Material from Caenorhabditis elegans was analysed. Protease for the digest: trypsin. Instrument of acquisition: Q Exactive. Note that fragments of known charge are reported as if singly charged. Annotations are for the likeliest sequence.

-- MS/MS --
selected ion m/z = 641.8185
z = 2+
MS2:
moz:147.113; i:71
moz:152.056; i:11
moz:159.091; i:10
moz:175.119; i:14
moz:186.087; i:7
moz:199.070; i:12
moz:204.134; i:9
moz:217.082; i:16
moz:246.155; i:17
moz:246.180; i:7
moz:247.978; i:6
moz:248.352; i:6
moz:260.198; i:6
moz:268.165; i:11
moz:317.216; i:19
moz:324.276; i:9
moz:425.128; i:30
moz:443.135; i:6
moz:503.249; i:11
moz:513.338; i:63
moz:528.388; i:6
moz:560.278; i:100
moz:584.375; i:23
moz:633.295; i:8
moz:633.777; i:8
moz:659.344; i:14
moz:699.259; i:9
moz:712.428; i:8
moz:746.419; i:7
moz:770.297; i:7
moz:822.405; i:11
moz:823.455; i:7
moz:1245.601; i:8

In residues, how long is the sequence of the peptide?
Peptide length = 12 residues.

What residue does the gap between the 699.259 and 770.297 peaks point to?
Delta = 71.038; match: alanine (A) (residue mass 71.037).

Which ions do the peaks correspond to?
147.113 y1, 513.338 y5, 425.128 b4-H2O, 584.375 y6, 317.216 y3, 217.082 internal SE, 199.070 a2, 268.165 internal APV, 699.259 b6, 633.295 parent-NH3++, 712.428 y7, 823.455 y8-NH3, 770.297 b7, 246.180 y2, 443.135 b4

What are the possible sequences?
  (pyro)-QDSEQQAPVAVK (firm, 99%)

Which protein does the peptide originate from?
PWI domain-containing protein (rsr-1, O62185), residues 524 to 535.

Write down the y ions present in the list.
y1, y2, y3, y5, y6 and y7.